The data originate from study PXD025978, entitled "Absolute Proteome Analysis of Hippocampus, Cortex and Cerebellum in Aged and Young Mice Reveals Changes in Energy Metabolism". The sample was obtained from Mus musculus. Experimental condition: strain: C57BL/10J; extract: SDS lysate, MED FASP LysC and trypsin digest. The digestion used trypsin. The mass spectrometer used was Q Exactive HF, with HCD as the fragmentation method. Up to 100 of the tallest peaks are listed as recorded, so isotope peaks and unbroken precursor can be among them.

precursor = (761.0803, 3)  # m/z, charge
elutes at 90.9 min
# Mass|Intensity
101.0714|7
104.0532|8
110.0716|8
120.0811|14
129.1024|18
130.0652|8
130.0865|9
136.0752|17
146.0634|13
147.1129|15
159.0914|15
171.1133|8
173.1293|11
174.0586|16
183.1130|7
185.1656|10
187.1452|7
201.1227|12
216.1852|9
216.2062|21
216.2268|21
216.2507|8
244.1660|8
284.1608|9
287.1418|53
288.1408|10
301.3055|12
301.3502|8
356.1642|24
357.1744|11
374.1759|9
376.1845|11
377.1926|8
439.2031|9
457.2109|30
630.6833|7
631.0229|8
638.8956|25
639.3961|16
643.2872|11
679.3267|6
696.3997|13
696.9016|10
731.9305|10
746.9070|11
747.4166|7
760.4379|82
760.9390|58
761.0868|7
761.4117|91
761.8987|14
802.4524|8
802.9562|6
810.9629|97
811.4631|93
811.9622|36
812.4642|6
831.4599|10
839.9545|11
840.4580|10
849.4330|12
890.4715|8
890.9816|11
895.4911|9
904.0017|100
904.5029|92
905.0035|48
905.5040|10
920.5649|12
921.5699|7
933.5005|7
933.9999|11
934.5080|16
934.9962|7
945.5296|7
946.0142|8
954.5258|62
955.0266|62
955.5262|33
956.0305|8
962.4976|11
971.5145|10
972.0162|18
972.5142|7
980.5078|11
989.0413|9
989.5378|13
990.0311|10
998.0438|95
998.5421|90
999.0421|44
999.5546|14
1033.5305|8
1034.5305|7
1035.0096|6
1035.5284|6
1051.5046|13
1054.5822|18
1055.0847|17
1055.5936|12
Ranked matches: {"[Acetyl]-MLSTWTGADISRPPARIPAAK": 0.90}
Modified residues: acetylation on the N-terminus | Error: +6.2 ppm | From protein: Transporter (Slc6a1, A0A991EPK0) | Position in protein: 1-21 | Neutral mass: 2280.219 Da | Residues whose order the peaks leave open: T6-G7, A8-D9, I10-R12, P13-A20
Ions assigned:
- y17++, 904.00
- y16++, 810.96
- y19++, 998.04
- y16++ isotope, 811.46
- y17++ isotope, 904.50
- y19++ isotope, 998.54
- y18++ isotope, 955.03
- y18++, 954.53
- b2, 287.14
- y17++ 2nd isotope, 905.00
- y19++ 2nd isotope, 999.04
- y16++ 2nd isotope, 811.96
- y18++ 2nd isotope, 955.53
- b4-H2O, 457.21
- y12++, 638.90
- b3-H2O, 356.16
- y20++, 1054.58
- y1-H2O, 129.10
- y20++ isotope, 1055.08
- y12++ isotope, 639.40
- b1, 174.06
- y1, 147.11
- immonium W, 159.09
- a1, 146.06
- y19-NH3++, 989.54
- y9, 920.56
- y20++ 2nd isotope, 1055.59
- y2-NH3, 201.12
- b5-H2O, 643.29
- int(GADI), 357.17
- y14++, 731.93
- y19-NH3++ isotope, 990.03
- y17++ 3rd isotope, 905.50
- y19-H2O++, 989.04
- y1-NH3, 130.09
- y17-NH3++, 895.49
- b3, 374.18
- y16-NH3++, 802.45
- y18++ 3rd isotope, 956.03
- y18-NH3++, 946.01
- immonium M, 104.05
- y18-H2O++, 945.53
- y9 isotope, 921.57
- y16-NH3++ isotope, 802.96
- y16++ 3rd isotope, 812.46